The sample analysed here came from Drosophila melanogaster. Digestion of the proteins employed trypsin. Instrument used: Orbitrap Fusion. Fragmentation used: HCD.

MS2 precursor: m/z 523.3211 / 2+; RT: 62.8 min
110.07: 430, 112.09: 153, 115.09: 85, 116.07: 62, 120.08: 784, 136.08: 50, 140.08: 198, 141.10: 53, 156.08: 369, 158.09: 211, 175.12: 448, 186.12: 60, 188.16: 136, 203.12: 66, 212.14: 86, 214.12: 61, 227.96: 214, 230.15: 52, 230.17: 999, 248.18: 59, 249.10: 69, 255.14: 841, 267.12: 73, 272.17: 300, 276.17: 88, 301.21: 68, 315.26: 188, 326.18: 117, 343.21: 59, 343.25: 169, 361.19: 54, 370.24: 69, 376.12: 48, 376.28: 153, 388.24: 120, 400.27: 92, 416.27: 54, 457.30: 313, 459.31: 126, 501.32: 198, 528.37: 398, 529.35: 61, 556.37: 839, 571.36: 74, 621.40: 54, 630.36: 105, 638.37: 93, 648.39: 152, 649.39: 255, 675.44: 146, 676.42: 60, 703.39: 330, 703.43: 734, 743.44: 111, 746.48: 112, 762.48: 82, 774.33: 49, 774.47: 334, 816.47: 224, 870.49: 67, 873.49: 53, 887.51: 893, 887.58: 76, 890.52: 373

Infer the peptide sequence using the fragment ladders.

Precursor (2+) at m/z 523.3211: neutral mass 1044.628 Da.

Beginning at water plus a proton (19.018), read the y ions from the C-terminus:
y1 175.12: +156.10 = R
y2 272.17: +97.05 = P
y3 343.21: +71.04 = A
y? 703.39: +360.18 = a stretch that the mass alone does not identify
From the last y ion to the whole peptide (MH+): 342.24 = L/I with the terminal +229.16

b ladder (N-terminus first), start = proton (1.007):
b1 343.25: +342.24 = L/I with the terminal +229.16
b2 400.27: +57.02 = G
b3 457.30: +57.03 = G
b4 556.37: +99.07 = V
b5 703.43: +147.06 = F
b6 774.47: +71.04 = A
From the end of the b ladder to the whole peptide (MH+, less water): 253.15 = a mass that would fit P + R

Matched peptide: (+229.16)-LGGVFAPR. Calculated mass: 1044.628 Da. These steps cannot tell L from I.

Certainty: near certain
Ions assigned:
* 112.09 = immonium R-NH3
* 120.08 = immonium F
* 158.09 = y1-NH3
* 175.12 = y1
* 214.12 = internal GGV
* 230.17 = cleaved tag
* 255.14 = y2-NH3
* 272.17 = y2
* 315.26 = a1
* 326.18 = y3-NH3
* 343.21 = y3
* 343.25 = b1
* 361.19 = internal GGVF
* 400.27 = b2
* 457.30 = b3
* 528.37 = a4
* 556.37 = b4
* 675.44 = a5
* 703.39 = y7
* 703.43 = b5
* 746.48 = a6
* 774.47 = b6